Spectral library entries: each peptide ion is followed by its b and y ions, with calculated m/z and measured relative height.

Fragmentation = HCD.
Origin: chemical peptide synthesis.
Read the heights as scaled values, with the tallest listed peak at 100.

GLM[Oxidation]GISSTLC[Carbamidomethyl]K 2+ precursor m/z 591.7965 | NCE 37
picco 147.113 int. 15 <y1>
picco 171.113 int. 41 <b2>
picco 307.143 int. 100 <y2>
picco 318.148 int. 36 <b3>
picco 348.173 int. 1 <y6 2+>
picco 375.170 int. 18 <b4>
picco 420.228 int. 28 <y3>
picco 488.254 int. 2 <b5>
picco 506.744 int. 1 <y9 2+>
picco 521.275 int. 17 <y4>
picco 608.307 int. 23 <y5>
picco 662.318 int. 1 <b7>
picco 695.339 int. 84 <y6>
picco 808.423 int. 11 <y7>
picco 865.445 int. 42 <y8>
picco 1012.480 int. 4 <y9>

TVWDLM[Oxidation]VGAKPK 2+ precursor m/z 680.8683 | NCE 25
picco 147.113 int. 1 <y1>
picco 201.123 int. 17 <b2>
picco 244.166 int. 18 <y2>
picco 372.261 int. 5 <y3>
picco 387.203 int. 4 <b3>
picco 430.257 int. 2 <y8 2+>
picco 443.298 int. 2 <y4>
picco 487.771 int. 1 <y9 2+>
picco 500.319 int. 7 <y5>
picco 502.230 int. 5 <b4>
picco 580.810 int. 100 <y10 2+>
picco 599.388 int. 7 <y6>
picco 615.314 int. 2 <b5>
picco 630.344 int. 6 <y11 2+>
picco 746.423 int. 9 <y7>
picco 762.349 int. 3 <b6>
picco 859.507 int. 9 <y8>
picco 861.417 int. 4 <b7>
picco 918.439 int. 1 <b8>
picco 974.534 int. 15 <y9>
picco 989.476 int. 3 <b9>
picco 1117.571 int. 3 <b10>
picco 1160.613 int. 32 <y10>

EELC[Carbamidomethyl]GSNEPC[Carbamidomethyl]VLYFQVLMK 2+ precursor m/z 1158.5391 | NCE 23
picco 278.153 int. 13 <y2>
picco 391.237 int. 29 <y3>
picco 490.306 int. 11 <y4>
picco 532.207 int. 4 <b4>
picco 618.364 int. 13 <y5>
picco 676.261 int. 6 <b6>
picco 765.433 int. 23 <y6>
picco 790.304 int. 11 <b7>
picco 919.346 int. 72 <b8>
picco 928.496 int. 37 <y7>
picco 972.954 int. 63 <y16 2+>
picco 1029.496 int. 29 <y17 2+>
picco 1041.580 int. 30 <y8>
picco 1275.498 int. 14 <b11>
picco 1388.582 int. 7 <b12>
picco 1397.732 int. 100 <y11>
picco 1526.775 int. 15 <y12>
picco 1551.645 int. 7 <b13>
picco 1640.818 int. 10 <y13>
picco 1698.714 int. 4 <b14>

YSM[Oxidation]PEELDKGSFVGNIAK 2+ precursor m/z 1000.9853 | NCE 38
picco 147.113 int. 61 <y1>
picco 218.150 int. 100 <y2>
picco 251.103 int. 35 <b2>
picco 331.234 int. 26 <y3>
picco 398.138 int. 20 <b3>
picco 445.277 int. 21 <y4>
picco 502.298 int. 62 <y5>
picco 601.367 int. 36 <y6>
picco 802.420 int. 34 <y15 2+>
picco 892.489 int. 43 <y9>
picco 1020.584 int. 36 <y10>
picco 1135.611 int. 24 <y11>
picco 1248.695 int. 20 <y12>

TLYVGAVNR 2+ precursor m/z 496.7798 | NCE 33
picco 175.119 int. 10 <y1>
picco 215.139 int. 42 <b2>
picco 289.162 int. 2 <y2>
picco 308.182 int. 1 <y6 2+>
picco 378.202 int. 12 <b3>
picco 388.230 int. 5 <y3>
picco 389.714 int. 1 <y7 2+>
picco 459.267 int. 8 <y4>
picco 516.289 int. 90 <y5>
picco 615.357 int. 59 <y6>
picco 778.421 int. 100 <y7>
picco 891.505 int. 2 <y8>